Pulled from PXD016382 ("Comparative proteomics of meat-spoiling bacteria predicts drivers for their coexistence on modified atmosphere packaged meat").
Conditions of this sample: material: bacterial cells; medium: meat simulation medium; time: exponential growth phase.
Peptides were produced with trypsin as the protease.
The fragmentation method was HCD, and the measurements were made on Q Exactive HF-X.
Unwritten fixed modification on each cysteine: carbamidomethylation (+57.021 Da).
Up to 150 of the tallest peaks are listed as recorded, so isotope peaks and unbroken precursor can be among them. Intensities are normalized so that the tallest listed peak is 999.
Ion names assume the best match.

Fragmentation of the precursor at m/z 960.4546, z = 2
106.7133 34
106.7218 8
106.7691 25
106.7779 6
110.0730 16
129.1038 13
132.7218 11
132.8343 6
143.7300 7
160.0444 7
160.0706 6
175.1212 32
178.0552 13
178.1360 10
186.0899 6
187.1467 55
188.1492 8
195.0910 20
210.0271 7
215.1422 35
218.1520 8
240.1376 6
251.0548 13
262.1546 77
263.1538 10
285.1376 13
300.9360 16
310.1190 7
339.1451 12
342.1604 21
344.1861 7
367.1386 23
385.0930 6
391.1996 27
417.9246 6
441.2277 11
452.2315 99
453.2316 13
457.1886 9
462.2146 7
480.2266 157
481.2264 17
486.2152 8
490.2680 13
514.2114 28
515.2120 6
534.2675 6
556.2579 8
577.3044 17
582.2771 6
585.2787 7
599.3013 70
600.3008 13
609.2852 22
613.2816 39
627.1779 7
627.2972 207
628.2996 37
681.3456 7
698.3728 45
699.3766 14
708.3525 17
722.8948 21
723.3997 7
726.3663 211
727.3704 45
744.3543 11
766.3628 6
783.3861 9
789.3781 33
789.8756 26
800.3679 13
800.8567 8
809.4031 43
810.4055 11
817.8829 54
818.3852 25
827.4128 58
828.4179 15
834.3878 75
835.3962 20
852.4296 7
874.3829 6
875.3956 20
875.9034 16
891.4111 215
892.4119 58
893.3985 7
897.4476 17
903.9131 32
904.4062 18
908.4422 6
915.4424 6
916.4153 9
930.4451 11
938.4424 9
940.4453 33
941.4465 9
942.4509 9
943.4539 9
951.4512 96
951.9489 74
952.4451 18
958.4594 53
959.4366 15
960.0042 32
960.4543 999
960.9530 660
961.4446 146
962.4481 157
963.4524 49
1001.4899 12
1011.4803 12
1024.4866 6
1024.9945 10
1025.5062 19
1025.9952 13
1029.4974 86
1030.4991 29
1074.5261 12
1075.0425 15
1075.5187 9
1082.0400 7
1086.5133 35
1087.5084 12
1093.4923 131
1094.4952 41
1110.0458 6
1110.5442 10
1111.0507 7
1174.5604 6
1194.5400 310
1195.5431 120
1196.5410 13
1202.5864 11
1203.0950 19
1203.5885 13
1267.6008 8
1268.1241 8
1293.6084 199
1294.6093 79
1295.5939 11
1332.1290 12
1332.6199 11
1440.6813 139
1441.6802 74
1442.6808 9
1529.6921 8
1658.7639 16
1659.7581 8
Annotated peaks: y_1 175.1212, y_2 262.1546, y_3 391.1996, y_4 490.2680, y_5 577.3044, y_7 834.3878, y_8 891.4111, y_9 962.4481, y_10 1093.4923, y_11 1194.5400, y_12 1293.6084, y_13 1440.6813, y_14^2+ 789.3781, y_15^2+ 817.8829, y_16^2+ 875.3956, y_17^2+ 903.9131, b_5 480.2266, b_6 627.2972, b_7 726.3663, b_8 827.4128, b_9 958.4594, b_10 1029.4974, b_11 1086.5133, b_16 1658.7639, y_8-NH3 874.3829, b_5-H2O 462.2146, b_6-H2O 609.2852, b_7-H2O 708.3525, b_8-H2O 809.4031, b_9-H2O 940.4453, b_10-H2O 1011.4803, a_5 452.2315, a_6 599.3013, a_7 698.3728, precursor-H2O^2+ 951.4512, precursor^2+ 960.4543, internal-GH 195.0910, internal-HF 285.1376, internal-DGH 310.1190, internal-GHF 342.1604, internal-GDGH 367.1386, internal-GHFV 441.2277, internal-DGHF 457.1886, H immonium 110.0730, a_5 isotope 453.2316, b_5 isotope 481.2264, a_6 isotope 600.3008, b_6 isotope 628.2996, a_7 isotope 699.3766, b_7 isotope 727.3704, y_14^2+ isotope 789.8756, b_8-H2O isotope 810.4055, y_15^2+ isotope 818.3852, b_8 isotope 828.4179, y_7 isotope 835.3962, y_16^2+ isotope 875.9034, y_8 isotope 892.4119, b_9-H2O isotope 941.4465, b_9-H2O 2nd isotope 942.4509, b_9-H2O 3rd isotope 943.4539, precursor-H2O^2+ isotope 951.9489, precursor-H2O^2+ 2nd isotope 952.4451, precursor^2+ isotope 960.9530, y_9 isotope 963.4524, b_10 isotope 1030.4991, b_11 isotope 1087.5084, y_10 isotope 1094.4952, y_11 isotope 1195.5431, y_11 2nd isotope 1196.5410, y_12 isotope 1294.6093, y_13 isotope 1441.6802, y_13 2nd isotope 1442.6808, b_16 isotope 1659.7581
Possible sequences:
  IGDGHFVTMAGPCSVESR 0.99
Formula: C80H126N24O27S2; Calculated mass: 1918.8666 Da; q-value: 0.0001; Protein's organism: Carnobacterium divergens; Precursor neutral mass: 1918.895 Da